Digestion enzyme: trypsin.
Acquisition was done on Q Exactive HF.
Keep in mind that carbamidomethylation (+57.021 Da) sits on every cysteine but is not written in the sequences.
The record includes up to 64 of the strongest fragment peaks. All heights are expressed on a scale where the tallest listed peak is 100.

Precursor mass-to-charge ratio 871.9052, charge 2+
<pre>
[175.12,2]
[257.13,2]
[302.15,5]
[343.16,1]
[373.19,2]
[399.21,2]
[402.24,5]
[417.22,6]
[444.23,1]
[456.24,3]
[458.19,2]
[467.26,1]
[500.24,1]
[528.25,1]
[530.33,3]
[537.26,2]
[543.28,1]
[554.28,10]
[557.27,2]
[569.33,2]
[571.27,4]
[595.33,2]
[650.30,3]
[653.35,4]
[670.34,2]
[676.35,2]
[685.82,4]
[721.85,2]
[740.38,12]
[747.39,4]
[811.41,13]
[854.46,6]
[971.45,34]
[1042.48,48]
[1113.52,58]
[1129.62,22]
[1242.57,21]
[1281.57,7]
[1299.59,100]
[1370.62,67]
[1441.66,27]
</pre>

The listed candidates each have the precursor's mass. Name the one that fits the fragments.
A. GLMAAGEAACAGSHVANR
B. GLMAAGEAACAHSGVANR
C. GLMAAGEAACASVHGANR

C (GLMAAGEAACASVHGANR). b and y ions matched in the spectrum: 16 for A, 16 for B and 19 for C.

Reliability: very high, 99%
Explained peaks: 1299.59 -> y13, 1370.62 -> y14, 1113.52 -> y11, 1042.48 -> y10, 971.45 -> y9, 1441.66 -> y15, 1242.57 -> y12, 811.41 -> y8, 740.38 -> y7, 554.28 -> y5, 1281.57 -> y13-H2O, 417.22 -> y4, 302.15 -> b3, 653.35 -> y6, 685.82 -> y14++, 650.30 -> y13++, 175.12 -> y1, 399.21 -> y4-H2O, 373.19 -> b4, 557.27 -> y11++, 444.23 -> b5